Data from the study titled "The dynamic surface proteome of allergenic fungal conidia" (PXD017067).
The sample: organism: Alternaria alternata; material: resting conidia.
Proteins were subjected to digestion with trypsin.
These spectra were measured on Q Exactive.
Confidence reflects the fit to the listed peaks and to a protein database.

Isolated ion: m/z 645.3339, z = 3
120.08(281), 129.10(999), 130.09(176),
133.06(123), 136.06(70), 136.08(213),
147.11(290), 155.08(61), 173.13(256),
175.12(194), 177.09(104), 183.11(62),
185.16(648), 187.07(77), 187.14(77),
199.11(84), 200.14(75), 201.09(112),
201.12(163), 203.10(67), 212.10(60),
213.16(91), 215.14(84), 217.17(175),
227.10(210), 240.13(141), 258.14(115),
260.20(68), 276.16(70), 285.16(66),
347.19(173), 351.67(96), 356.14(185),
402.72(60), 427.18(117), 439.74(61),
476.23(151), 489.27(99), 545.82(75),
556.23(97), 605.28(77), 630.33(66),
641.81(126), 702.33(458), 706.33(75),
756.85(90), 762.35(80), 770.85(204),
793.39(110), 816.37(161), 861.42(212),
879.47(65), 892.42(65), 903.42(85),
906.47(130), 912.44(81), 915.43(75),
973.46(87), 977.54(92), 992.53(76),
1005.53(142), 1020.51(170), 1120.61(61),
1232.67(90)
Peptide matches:
#1 VIKERESYINPEEAEK - 99%
Error: +0.3 ppm
Explained intensity: 50%
Backbone bonds with an ion: 9 of 15
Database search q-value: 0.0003
Neutral mass: 1932.980 Da
Residues the ladder does not order: V1-I2, K3-Y8
Matched peaks: {"y1-18": 129.10, "y1-17": 130.09, "Y immonium": 136.08, "y1": 147.11, "a2": 185.16, "b2": 213.16, "y2-18": 258.14, "y2": 276.16, "y3": 347.19, "y6^2+": 351.67, "internal PEE": 356.14, "internal PEEA": 427.18, "y4": 476.23, "y5": 605.28, "y6": 702.33, "y7": 816.37, "y14^2+": 861.42, "y8-17": 912.44, "a8": 977.54, "b8": 1005.53, "b10": 1232.67}